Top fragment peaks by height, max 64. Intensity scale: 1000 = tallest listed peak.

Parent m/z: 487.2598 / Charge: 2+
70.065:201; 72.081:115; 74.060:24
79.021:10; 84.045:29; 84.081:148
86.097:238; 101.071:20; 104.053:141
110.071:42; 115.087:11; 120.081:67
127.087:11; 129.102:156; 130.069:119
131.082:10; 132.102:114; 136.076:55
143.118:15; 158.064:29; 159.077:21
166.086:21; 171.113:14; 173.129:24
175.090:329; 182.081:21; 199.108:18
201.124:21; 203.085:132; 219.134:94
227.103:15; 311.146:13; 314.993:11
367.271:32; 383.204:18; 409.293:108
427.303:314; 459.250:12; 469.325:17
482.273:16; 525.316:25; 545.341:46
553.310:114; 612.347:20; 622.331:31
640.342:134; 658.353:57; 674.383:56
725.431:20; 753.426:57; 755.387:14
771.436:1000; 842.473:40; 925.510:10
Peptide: MAPERVASL (confidence 99%)
Modifications: none
Chemical formula: C41H72N12O13S
Monoisotopic mass: 972.5063 Da
Share of listed intensity explained: 68%
Backbone bonds with an ion: 6 of 8
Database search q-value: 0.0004
From protein: Fanconi anemia group C protein (FANCC, Q00597)
Residues whose order the peaks leave open: R5-A7
Matched peaks:
70.065:201 (imm P); 72.081:115 (imm V); 74.060:24 (?)
79.021:10 (?); 84.045:29 (imm E-H2O); 84.081:148 (?)
86.097:238 (imm L/I); 101.071:20 (?); 104.053:141 (imm M)
110.071:42 (?); 115.087:11 (?); 120.081:67 (?)
127.087:11 (?); 129.102:156 (?); 130.069:119 (?)
131.082:10 (internal AS-CO); 132.102:114 (y1); 136.076:55 (?)
143.118:15 (internal VA-CO); 158.064:29 (?); 159.077:21 (internal AS)
166.086:21 (?); 171.113:14 (internal VA); 173.129:24 (?)
175.090:329 (a2); 182.081:21 (?); 199.108:18 (internal PE-CO)
201.124:21 (y2-H2O); 203.085:132 (b2); 219.134:94 (y2)
227.103:15 (internal PE); 311.146:13 (?); 314.993:11 (?)
367.271:32 (?); 383.204:18 (internal PER); 409.293:108 (?)
427.303:314 (?); 459.250:12 (?); 469.325:17 (?)
482.273:16 (internal PERV); 525.316:25 (?); 545.341:46 (y5)
553.310:114 (internal PERVA); 612.347:20 (?); 622.331:31 (?)
640.342:134 (internal PERVAS); 658.353:57 (?); 674.383:56 (y6)
725.431:20 (?); 753.426:57 (y7-H2O); 755.387:14 (b7)
771.436:1000 (y7); 842.473:40 (y8); 925.510:10 (?)

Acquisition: The study's record names Homo sapiens and Human immunodeficiency virus 1. Conditions of this sample: strain: CD4.221-C*12:02; material: B lymphoblastoid cells; treatment: HIV-1 NL4-3 PolV472A infection; genotype: virus Pol V472A mutant; time: 3 days post infection; extract: HLA class I peptides (W6/32 immunoprecipitation); fraction: even fraction pool. Enzyme field: none; sample not digested. The measurements were made on Q Exactive HF.